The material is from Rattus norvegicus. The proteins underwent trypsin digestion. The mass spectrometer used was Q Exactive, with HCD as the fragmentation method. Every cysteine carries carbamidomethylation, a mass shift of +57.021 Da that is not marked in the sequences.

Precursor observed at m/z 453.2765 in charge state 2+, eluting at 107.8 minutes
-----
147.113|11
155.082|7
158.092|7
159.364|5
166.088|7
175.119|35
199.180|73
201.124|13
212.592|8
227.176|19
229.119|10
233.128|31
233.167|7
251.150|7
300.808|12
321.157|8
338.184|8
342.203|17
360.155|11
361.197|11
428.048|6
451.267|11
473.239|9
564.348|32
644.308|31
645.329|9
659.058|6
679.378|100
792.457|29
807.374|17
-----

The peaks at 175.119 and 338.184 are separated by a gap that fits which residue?
That is a gap of 163.065, so it matches tyrosine (Y) (residue mass 163.063).

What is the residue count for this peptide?
Residues: 7.

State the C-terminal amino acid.
Arginine [R].

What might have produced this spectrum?
LLDLLYR
Confidence in the match: 99%
Alternative assignments: -

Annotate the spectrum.
158.09 y1-NH3, 175.12 y1, 199.18 a2, 201.12 int(LD-CO), 227.18 b2, 229.12 int(LD), 321.16 y2-NH3, 338.18 y2, 342.20 b3, 451.27 y3, 564.35 y4, 679.38 y5, 792.46 y6

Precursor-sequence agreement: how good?
Calc. m/z 453.2764, error +0.3 ppm.

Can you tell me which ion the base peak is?
The signal at m/z 679.378 is annotated y5: the last 5 residues (DLLYR), charge 1+.

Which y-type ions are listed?
y1, y2, y3, y4, y5 and y6.